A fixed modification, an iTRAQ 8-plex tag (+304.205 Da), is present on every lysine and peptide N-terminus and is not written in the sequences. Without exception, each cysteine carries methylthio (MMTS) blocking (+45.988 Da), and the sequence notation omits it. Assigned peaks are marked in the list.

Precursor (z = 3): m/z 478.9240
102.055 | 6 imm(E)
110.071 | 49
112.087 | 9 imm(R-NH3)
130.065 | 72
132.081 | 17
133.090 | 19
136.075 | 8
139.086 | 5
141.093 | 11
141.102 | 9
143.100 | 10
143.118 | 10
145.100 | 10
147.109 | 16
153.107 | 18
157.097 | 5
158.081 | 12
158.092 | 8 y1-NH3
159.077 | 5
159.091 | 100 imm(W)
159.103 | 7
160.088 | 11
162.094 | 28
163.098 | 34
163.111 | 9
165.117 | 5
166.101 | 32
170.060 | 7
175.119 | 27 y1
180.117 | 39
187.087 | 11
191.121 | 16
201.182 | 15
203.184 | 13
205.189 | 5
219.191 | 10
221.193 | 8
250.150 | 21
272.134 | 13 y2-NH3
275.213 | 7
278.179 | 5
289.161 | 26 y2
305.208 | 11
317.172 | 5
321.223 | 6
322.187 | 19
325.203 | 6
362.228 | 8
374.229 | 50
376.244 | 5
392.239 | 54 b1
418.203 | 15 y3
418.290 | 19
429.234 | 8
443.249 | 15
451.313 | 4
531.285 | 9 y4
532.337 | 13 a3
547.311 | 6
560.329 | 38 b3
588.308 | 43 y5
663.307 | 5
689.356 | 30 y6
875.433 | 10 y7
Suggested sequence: SPAWTGIENR
Chance of being right: 0.99
Modified residues: only the fixed ones
Elemental formula: C56[13C]7H99N18[15N]O19
Calculated monoisotopic mass: 1433.7570 Da
Error: -4.7 ppm
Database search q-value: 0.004
Measured neutral mass: 1433.750 Da
Residues whose order the peaks leave open: P2-A3

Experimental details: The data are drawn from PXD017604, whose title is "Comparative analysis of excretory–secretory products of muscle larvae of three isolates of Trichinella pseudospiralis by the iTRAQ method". Sample species: Trichinella pseudospiralis. Sample details: material: excretory-secretory products of muscle larvae; time: muscle larva stage; isolates mixed: USA, Australia, Russia (2 channels each). Proteolysis: trypsin. Note that the instrument was Q Exactive.